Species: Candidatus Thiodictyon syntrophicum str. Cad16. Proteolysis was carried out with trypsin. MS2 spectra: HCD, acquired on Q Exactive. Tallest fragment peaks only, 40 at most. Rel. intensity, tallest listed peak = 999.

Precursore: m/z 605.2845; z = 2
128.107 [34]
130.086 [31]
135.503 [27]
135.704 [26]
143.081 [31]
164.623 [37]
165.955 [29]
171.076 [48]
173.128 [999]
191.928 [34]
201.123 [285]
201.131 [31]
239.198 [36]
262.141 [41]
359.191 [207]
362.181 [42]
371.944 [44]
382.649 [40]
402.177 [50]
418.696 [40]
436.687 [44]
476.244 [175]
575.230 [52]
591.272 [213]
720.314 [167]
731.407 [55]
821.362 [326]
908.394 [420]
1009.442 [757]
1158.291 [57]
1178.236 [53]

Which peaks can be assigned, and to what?
y4	476.244
y5 +D	591.272
y6 +E	720.314
y7 +T	821.362
y8 +S	908.394
y9 +T	1009.442
b2 +SI	201.123
y7-H2O^2	402.177
a2	173.128

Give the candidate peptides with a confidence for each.
SITSTEDTAER, probability 0.99

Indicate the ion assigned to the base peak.
The signal at m/z 173.128 is annotated a2: the first 2 residues (SI), charge 1+, minus CO.